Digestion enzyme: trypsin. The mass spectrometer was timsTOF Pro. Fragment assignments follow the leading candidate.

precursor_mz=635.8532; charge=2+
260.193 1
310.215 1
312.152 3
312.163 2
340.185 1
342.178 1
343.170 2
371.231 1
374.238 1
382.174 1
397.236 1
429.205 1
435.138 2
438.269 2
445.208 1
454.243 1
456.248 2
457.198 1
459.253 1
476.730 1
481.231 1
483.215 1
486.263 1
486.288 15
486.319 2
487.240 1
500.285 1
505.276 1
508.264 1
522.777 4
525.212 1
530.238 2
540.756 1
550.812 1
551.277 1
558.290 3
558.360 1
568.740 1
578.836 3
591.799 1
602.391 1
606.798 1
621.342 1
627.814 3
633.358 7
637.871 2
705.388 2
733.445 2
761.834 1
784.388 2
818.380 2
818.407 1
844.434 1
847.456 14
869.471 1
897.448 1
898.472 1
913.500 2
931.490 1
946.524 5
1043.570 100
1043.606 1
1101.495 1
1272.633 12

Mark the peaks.
260.193	y2
486.288	y4
633.358	y5
847.456	y7
946.524	y8
1043.570	y9
578.836	y10 2+
371.231	y3-H2O
312.152	internal PVD
340.185	internal PEL
558.290	internal PVDVF

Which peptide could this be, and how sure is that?
NIPVDVFPELK
Confidence in the match: 99%

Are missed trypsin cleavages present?
There are none.

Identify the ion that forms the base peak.
The peak at m/z 1043.570 is y9: the last 9 residues (PVDVFPELK), charge 1+.

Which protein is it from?
Acriflavin resistance protein (Amuc_1059, B2UR00), residues 32 to 42.